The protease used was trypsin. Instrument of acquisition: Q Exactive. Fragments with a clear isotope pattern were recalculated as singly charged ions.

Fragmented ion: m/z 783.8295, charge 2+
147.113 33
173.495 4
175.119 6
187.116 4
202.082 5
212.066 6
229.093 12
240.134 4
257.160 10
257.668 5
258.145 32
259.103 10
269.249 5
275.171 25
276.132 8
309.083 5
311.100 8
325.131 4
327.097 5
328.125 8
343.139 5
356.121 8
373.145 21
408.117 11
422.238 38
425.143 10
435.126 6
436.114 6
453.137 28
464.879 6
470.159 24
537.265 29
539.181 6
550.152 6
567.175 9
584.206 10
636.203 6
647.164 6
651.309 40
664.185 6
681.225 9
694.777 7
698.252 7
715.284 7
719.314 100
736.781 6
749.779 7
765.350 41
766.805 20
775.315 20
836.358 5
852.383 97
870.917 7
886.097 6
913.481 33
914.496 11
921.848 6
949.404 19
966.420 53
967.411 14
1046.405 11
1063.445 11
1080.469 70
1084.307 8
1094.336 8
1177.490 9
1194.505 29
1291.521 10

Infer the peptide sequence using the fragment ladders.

From precursor m/z 783.8295 and charge 2+, the neutral mass comes to 1565.644 Da.

y series, C-terminal residue first, counted from water plus a proton (19.018):
y1 147.113: +128.095 = K
y2 275.171: +128.058 = Q
y3 422.238: +147.067 = F
y4 537.265: +115.027 = D
y5 651.309: +114.044 = N
y6 765.350: +114.041 = N
y7 852.383: +87.033 = S
y8 966.420: +114.037 = N
y9 1080.469: +114.049 = N
y10 1194.505: +114.036 = N
Taking the last y ion from MH+ leaves 372.15 = tentatively W + W

b ladder from the N-terminus, baseline proton = 1.007:
b ion 259.103: +258.096 = tentatively E + E
b ion 373.145: +114.042 = N

From these steps alone: [gap 258.096]NNNNSNNDFQK.

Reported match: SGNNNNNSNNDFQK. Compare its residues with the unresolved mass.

258.096 Da is SGN, whose residues add up to 258.096.
The peptide's calculated mass is 1565.645 Da.

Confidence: 99%
Fragment assignments: 147.113 y1, 275.171 y2, 422.238 y3, 537.265 y4, 651.309 y5, 765.350 y6, 852.383 y7, 966.420 y8, 1080.469 y9, 1194.505 y10, 259.103 b3, 373.145 b4, 257.160 y2-18, 258.145 y2-17, 949.404 y8-17, 1063.445 y9-17, 1177.490 y10-17, 1291.521 y11-17, 356.121 b4-17, 470.159 b5-17, 584.206 b6-17, 698.252 b7-17, 775.315 prec-17^2, 202.082 internal NS, 229.093 internal NN, 276.132 internal FQ